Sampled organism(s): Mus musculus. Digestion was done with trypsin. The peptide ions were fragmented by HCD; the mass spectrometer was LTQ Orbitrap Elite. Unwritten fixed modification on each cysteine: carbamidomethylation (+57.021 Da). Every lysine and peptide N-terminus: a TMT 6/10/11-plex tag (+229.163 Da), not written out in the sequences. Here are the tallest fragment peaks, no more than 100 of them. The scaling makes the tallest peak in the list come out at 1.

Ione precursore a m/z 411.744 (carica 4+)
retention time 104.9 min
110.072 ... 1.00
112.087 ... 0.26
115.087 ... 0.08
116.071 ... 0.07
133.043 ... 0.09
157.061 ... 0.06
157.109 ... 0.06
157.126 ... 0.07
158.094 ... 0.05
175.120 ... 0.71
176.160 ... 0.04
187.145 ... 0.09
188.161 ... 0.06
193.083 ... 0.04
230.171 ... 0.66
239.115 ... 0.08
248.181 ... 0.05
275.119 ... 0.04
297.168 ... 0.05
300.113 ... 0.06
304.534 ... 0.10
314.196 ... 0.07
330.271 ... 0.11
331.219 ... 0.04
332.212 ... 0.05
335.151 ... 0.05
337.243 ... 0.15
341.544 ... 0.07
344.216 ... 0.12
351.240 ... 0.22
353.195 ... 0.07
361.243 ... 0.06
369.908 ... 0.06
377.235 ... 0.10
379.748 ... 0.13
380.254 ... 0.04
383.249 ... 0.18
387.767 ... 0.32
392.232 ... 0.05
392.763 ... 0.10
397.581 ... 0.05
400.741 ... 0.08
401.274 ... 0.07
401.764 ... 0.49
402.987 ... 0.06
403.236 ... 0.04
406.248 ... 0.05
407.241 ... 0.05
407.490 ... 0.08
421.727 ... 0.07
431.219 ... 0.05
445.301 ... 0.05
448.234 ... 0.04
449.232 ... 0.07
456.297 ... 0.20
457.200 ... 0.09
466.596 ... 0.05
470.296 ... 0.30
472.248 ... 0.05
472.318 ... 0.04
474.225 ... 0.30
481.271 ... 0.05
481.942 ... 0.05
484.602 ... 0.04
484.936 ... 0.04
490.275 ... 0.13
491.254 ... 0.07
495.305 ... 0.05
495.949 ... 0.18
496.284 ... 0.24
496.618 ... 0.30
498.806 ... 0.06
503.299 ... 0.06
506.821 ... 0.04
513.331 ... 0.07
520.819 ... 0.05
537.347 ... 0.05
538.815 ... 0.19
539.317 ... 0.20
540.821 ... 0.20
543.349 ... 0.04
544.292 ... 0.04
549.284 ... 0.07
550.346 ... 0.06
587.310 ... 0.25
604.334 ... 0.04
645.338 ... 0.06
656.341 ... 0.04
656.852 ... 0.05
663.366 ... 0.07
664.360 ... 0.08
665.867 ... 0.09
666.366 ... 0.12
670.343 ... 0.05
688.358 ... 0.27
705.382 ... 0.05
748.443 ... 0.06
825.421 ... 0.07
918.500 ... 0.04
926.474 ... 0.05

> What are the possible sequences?
NKTHTLCRR, almost certain, 99%

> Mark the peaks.
110.072 (H immonium), 175.120 (y(1)), 230.171 (tag ion), 401.764 (b(3)^2), 470.296 (b(4)^2), 474.225 (y(3)-NH3), 688.358 (y(5)-NH3), 112.087 (R-NH3 immonium), 587.310 (y(4)-NH3), 351.240 (b(2)^2), 344.216 (b(1)), 392.763 (b(3)-H2O^2), 133.043 (C(cam) immonium), 407.490 (p-NH3^4), 825.421 (y(6)-NH3), 314.196 (y(2)-NH3), 353.195 (y(5)^2), 491.254 (y(3)), 421.727 (y(6)^2), 157.109 (y(1)-H2O), 407.241 (p-H2O^4), 158.094 (y(1)-NH3), 520.819 (b(5)^2), 472.248 (y(7)^2), 705.382 (y(5)), 926.474 (y(7)-NH3), 331.219 (y(2)), 604.334 (y(4))

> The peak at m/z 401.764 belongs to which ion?
The signal at m/z 401.764 is annotated b(3)^2: the first 3 residues (NKT), charge 2+.

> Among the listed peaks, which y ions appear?
y1, y2, y3, y4, y5, y6 and y7.